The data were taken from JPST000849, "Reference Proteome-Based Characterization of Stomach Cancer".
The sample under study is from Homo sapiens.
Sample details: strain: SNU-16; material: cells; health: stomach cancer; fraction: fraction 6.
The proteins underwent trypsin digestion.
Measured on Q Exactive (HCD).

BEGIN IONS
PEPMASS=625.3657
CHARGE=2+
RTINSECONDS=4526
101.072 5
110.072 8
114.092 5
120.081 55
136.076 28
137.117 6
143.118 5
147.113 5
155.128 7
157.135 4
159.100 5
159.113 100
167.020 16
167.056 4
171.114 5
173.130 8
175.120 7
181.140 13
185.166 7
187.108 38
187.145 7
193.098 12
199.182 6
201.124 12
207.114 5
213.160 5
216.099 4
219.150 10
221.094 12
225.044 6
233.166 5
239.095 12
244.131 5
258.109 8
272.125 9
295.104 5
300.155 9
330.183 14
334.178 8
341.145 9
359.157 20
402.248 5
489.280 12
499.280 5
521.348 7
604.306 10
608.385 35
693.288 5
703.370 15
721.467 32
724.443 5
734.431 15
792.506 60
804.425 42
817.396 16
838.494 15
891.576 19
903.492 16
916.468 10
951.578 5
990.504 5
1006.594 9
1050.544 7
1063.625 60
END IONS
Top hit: SVGDVALSQIVR(+6.02)
Confidence: 99%
Modified residues: a heavy SILAC label on R12 | Elemental formula: C47[13C]6H94N16O18 | Monoisotopic mass: 1248.7133 Da | Error: +2.8 ppm | Matched intensity: 51% | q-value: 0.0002 | Protein match: Activating signal cointegrator 1 complex subunit 3 (ASCC3, Q8N3C0) | Position in protein: 595-606 | Precursor neutral mass: 1248.717 Da | Stretches of unproven order: S1-V2, Q9-V11
Ion assignments: 101.072 (imm. Q) | 143.118 (internal-VA-CO) | 159.113 (a2+) | 171.114 (internal-VA) | 173.130 (internal-LS-CO) | 181.140 (y1+) | 185.166 (internal-IV-CO) | 187.108 (b2+) | 201.124 (internal-LS) | 213.160 (internal-IV) | 216.099 (internal-SQ) | 244.131 (b3+) | 272.125 (internal-VGD) | 341.145 (b4-H2O+) | 359.157 (b4+) | 521.348 (y4+) | 608.385 (y5+) | 721.467 (y6+) | 792.506 (y7+) | 891.576 (y8+) | 1006.594 (y9+) | 1063.625 (y10+)